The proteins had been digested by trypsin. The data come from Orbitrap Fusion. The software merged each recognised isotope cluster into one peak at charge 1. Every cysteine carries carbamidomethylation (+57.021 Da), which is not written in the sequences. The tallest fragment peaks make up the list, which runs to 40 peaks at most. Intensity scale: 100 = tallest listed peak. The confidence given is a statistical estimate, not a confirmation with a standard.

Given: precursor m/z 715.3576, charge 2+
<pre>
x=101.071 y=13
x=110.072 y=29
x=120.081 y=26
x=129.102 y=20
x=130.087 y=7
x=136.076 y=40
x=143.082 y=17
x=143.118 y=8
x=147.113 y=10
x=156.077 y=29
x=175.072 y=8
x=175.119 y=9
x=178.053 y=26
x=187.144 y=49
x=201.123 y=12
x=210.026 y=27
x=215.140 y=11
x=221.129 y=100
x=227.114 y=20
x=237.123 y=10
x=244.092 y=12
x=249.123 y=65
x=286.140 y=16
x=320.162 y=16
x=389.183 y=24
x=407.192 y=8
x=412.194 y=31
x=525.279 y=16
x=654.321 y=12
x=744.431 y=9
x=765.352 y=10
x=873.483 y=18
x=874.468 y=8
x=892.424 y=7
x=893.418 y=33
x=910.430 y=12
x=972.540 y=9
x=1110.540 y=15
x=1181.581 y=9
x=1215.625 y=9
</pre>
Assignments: {"156.077": "y1+ +H", "227.114": "y2+ +A", "412.194": "y4+ +GQ", "525.279": "y5+ +I", "654.321": "y6+ +E", "910.430": "y8+ +QQ", "1110.540": "y10+ +SI", "1181.581": "y11+ +A", "249.123": "b2+ +TF", "320.162": "b3+ +A", "407.192": "b4+ +S", "765.352": "y7-NH3+", "892.424": "y8-H2O+", "893.418": "y8-NH3+", "389.183": "b4-H2O+", "221.129": "a2+", "201.123": "int. SI", "101.071": "Imm-Q", "110.072": "Imm-H", "120.081": "Imm-F"}
First choice: TFASIQQEIGQAH
How sure: confident, 99%
Also possible: none close
Modifications: none
Chemical formula: C62H96N18O21
Precursor mass error: +0.6 ppm
Cleavages seen: 9 of 12